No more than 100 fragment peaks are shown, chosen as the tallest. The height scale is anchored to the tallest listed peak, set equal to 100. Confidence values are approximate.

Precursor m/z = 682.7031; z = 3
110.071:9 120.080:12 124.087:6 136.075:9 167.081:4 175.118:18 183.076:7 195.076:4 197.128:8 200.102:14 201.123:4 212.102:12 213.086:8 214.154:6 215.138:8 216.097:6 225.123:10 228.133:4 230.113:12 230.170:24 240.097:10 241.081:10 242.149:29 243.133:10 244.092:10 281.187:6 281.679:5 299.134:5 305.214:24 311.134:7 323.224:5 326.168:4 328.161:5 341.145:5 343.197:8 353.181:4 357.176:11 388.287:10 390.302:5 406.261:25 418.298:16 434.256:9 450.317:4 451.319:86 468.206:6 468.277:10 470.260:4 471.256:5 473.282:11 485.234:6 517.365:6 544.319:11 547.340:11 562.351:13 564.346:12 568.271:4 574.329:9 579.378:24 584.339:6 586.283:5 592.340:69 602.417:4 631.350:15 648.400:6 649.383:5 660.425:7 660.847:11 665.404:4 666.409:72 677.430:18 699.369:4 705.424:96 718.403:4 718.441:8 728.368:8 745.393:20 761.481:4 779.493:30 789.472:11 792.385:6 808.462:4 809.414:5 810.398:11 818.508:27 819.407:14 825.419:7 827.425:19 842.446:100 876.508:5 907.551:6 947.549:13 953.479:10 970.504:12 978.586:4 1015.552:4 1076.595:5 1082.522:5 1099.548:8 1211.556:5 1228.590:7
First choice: (+304.21)-TWIIEEQPNSAANLR - secure, 99%
Formula: C84[13C]7H145N23[15N]2O28
Precursor error: +0.4 ppm
Protein match: Protein ELYS (Ahctf1, Q8CJF7)
Residues: 567-581
Species: Mus musculus
Ions assigned: 175.118: y1 +R | 473.282: y4 +ANL | 544.319: y5 +A | 631.350: y6 +S | 745.393: y7 +N | 842.446: y8 +P | 970.504: y9 +Q | 1099.548: y10 +E | 1228.590: y11 +E | 406.261: b1 +(+304.21)-T | 592.340: b2 +W | 705.424: b3 +I | 818.508: b4 +I | 947.549: b5 +E | 1076.595: b6 +E | 728.368: y7-NH3 | 825.419: y8-NH3 | 953.479: y9-NH3 | 1082.522: y10-NH3 | 1211.556: y11-NH3 | 574.329: b2-H2O | 564.346: a2 | 677.430: a3 | 212.102: int SAA-H2O | 230.113: int SAA | 299.134: int PNS | 305.214: cleaved tag

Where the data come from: Sample origin: Mus musculus. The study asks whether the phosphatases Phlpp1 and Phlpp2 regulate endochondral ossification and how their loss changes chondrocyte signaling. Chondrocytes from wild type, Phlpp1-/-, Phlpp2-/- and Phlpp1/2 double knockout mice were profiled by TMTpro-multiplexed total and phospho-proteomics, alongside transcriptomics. Sample details: material: chondrocytes; extract: total protein (unenriched); fraction: 04. Cleaved with trypsin. Instrument | Orbitrap Fusion Lumos.